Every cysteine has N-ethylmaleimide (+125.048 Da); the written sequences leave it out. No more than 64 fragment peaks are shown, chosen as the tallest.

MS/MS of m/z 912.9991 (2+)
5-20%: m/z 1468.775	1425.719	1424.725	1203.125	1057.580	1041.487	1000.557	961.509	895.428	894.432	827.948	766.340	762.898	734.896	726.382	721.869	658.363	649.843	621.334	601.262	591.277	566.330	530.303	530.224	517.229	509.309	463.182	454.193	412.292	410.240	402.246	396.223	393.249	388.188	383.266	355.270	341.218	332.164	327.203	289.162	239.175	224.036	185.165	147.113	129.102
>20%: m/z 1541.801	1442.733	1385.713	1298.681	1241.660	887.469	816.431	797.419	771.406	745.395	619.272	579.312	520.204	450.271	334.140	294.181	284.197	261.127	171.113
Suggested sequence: VAIVGSGPSGLAASQQLNR
Certainty: near certain
Modified residues: none
Calculated monoisotopic mass: 1823.9854 Da
Precursor error: -0.9 ppm
Share of listed intensity explained: 56%
Bonds covered: 15 of 18
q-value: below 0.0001
Order not shown by the fragments: V1-A2, P8-S9, N18-R19
Interpreted peaks: 171.113 = b2; 284.197 = b3; 289.162 = y2; 341.218 = int. AIVG; 355.270 = a4; 383.266 = b4; 402.246 = y3; 509.309 = b6-H2O; 530.303 = y4; 566.330 = b7-H2O; 621.334 = y12^2; 649.843 = y13^2; 658.363 = y5; 721.869 = y15^2; 745.395 = y6; 762.898 = y16-NH3^2; 771.406 = y16^2; 816.431 = y7; 827.948 = y17^2; 887.469 = y8; 1000.557 = y9; 1057.580 = y10; 1241.660 = y12; 1298.681 = y13; 1385.713 = y14; 1424.725 = y15-H2O; 1425.719 = y15-NH3; 1442.733 = y15; 1541.801 = y16

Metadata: The sample was taken from Drosophila melanogaster. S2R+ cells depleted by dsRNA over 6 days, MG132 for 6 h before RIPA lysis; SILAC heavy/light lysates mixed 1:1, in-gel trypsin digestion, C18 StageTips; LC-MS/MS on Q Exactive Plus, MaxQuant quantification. Conditions of this sample: strain: S2R+; material: cells; genotype: control knockdown (lacZ dsRNA). Enzymatic digestion was performed using trypsin. Precursors were fragmented using HCD; instrument: Q Exactive Plus.